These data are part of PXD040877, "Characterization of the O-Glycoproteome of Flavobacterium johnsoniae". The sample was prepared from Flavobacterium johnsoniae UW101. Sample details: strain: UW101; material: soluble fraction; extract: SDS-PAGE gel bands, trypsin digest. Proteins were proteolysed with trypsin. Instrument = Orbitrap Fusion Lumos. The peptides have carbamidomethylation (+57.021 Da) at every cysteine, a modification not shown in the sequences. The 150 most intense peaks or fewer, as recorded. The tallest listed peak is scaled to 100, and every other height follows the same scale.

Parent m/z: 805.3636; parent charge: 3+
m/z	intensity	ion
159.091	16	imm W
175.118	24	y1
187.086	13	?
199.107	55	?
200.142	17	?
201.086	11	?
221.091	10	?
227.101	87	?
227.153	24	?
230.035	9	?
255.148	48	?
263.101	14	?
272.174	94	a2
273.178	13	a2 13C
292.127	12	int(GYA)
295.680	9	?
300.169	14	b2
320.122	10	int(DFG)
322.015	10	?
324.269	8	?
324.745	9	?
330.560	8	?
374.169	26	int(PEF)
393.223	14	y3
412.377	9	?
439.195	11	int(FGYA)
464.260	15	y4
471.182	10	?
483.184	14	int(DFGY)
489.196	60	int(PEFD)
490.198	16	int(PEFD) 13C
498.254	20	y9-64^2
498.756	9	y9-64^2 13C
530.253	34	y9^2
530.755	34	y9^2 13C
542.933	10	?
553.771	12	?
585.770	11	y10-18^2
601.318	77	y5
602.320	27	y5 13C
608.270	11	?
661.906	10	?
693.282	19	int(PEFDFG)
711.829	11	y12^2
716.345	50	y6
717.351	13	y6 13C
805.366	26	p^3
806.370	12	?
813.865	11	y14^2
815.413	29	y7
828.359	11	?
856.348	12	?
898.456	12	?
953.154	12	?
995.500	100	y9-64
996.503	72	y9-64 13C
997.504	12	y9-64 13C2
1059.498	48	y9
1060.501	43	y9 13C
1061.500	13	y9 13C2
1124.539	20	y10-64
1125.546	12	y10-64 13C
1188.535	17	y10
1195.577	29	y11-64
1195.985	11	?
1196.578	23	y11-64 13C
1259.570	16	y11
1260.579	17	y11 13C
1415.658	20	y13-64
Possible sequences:
  WIPEFDFGYAEPM[Oxidation]VDHAFAR (very high)
Chemical formula: C114H152N26O31S
Theoretical neutral mass: 2413.0838 Da
Mass error: -6.1 ppm
Explained intensity: 71%
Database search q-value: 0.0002
Protein: Deoxyribodipyrimidine photo-lyase (Fjoh_0061, A5FNX6)
Species: Flavobacterium johnsoniae
Precursor neutral mass: 2413.069 Da
Residues whose order the peaks leave open: W1-I2, P3-D6, F7-G8, P12-M13, F18-A19